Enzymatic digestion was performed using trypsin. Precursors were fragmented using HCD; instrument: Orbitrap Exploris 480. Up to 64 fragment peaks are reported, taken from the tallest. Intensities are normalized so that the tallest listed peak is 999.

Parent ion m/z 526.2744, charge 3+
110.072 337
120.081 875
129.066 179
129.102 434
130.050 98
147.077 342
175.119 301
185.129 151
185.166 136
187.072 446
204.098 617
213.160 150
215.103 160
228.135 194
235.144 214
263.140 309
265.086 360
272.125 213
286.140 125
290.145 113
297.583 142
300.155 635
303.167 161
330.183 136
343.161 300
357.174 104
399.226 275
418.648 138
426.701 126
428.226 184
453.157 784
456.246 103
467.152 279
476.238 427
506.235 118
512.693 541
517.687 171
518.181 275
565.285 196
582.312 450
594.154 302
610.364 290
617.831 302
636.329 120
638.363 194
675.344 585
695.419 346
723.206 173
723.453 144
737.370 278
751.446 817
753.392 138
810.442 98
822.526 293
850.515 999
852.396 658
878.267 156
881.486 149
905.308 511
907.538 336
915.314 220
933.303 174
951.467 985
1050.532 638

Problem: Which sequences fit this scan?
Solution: AGVDAIVVDTAHGHSK (99%)

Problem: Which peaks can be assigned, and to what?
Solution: 428.226 -> y4, 565.285 -> y5, 636.329 -> y6, 737.370 -> y7, 852.396 -> y8, 426.701 -> y8²⁺, 951.467 -> y9, 476.238 -> y9²⁺, 1050.532 -> y10, 582.312 -> y11²⁺, 617.831 -> y12²⁺, 675.344 -> y13²⁺, 753.392 -> y15²⁺, 129.066 -> b2, 228.135 -> b3, 343.161 -> b4, 129.102 -> y1-H2O, 272.125 -> int GVD, 286.140 -> int VDA, 300.155 -> int DAI, 399.226 -> int VDAI, 110.072 -> imm. H

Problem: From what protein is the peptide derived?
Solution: Inosine-5'-monophosphate dehydrogenase (guaB, A0A1M5CX75, Desulfofundulus australicus), residues 241 to 256 (not unique: other genes encoding it, 1).

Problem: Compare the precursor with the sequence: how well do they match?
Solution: theoretical_mz=526.2741; error=+0.5 ppm.